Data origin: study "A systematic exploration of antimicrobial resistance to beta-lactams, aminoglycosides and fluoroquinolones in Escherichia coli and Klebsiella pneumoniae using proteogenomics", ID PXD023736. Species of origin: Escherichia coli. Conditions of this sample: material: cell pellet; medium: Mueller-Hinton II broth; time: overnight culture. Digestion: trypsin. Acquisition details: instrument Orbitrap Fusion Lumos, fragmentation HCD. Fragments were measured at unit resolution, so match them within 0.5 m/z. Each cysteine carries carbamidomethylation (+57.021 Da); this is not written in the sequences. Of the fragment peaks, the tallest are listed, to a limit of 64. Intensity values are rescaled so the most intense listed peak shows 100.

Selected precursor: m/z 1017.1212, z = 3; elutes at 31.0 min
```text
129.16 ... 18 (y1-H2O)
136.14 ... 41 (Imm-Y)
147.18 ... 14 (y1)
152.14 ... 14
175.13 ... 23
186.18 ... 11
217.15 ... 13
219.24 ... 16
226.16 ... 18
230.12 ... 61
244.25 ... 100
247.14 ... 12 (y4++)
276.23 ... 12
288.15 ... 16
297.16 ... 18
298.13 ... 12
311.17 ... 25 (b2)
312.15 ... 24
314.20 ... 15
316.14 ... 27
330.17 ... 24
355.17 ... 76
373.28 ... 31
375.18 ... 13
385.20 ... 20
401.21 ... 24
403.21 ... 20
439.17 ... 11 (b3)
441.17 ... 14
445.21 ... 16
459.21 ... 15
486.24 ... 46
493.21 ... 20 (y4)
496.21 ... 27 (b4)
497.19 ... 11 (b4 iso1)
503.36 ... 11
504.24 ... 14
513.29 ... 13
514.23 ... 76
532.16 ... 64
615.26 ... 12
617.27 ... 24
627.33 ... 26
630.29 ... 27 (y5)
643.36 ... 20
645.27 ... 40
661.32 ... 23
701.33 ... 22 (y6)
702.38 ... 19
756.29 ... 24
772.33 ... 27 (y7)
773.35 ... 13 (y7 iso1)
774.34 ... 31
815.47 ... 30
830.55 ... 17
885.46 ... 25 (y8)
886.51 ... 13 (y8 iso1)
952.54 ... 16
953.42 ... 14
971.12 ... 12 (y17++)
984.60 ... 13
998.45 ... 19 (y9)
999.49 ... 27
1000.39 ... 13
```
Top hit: YM(ox)QGQVTADVSQM(ox)AEDQHLLAAHCDAK, 0.90
Calculated monoisotopic mass: 3048.3376 Da | Mass error: +1.4 ppm | Backbone bonds with an ion: 11 of 26 | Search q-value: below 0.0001 | Protein match: tRNA-modifying protein YgfZ (ygfZ, P0ADE8) | Neutral mass: 3048.342 Da